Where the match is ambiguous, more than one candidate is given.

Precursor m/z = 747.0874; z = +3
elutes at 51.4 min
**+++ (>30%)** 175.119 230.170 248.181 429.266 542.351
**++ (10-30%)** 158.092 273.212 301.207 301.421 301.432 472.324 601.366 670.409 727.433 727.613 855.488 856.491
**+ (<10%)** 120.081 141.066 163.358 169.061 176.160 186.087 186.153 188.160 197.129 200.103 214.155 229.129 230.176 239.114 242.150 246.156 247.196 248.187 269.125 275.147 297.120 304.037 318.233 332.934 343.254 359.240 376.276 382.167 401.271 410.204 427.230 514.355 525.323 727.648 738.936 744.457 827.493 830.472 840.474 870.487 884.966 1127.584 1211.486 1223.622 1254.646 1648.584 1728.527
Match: [+229.1629]-AQLQGQLQQEREELLAR (confidence 99%)
Theoretical neutral mass: 2238.2283 Da | Backbone bonds with an ion: 11 of 16 | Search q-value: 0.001 | From protein: Rootletin (Crocc, Q8CJ40) | Position in protein: 1015-1031 | Species: Mus musculus | Residues the ladder does not order: L7-E12
Peaks accounted for: cleaved tag = 230.170 | y(1) = 175.119 | b(2) = 429.266 | b(3) = 542.351 | b(4) = 670.409 | a(1) = 273.212 | b(1) = 301.207 | y(4) = 472.324 | y(1)-NH3 = 158.092 | b(6) iso1 = 856.491 | b(6) = 855.488 | b(5) = 727.433 | y(5) = 601.366 | y(3) = 359.240 | int QG = 186.087 | y(2) = 246.156 | y(2)-NH3 = 229.129 | int QL-CO = 214.155 | int QL = 242.150 | a(3) = 514.355 | b(3)-NH3 = 525.323 | a(6) = 827.493 | y(10)-NH3 = 1254.646 | int QLQG = 427.230 | a(2) = 401.271

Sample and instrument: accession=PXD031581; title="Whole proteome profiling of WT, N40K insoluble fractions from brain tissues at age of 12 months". Species sampled: Mus musculus. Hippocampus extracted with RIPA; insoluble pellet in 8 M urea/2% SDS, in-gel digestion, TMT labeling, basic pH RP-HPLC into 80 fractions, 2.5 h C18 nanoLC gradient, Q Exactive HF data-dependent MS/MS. Sample details: run type: fraction series; material: hippocampus; time: 12 months of age; extract: RIPA-insoluble fraction (8 M urea, 2% SDS); tmt mix: wild type and N40K transgenic; fraction: 36. Proteolytic enzyme: trypsin. Instrument = Q Exactive HF; fragmentation = HCD.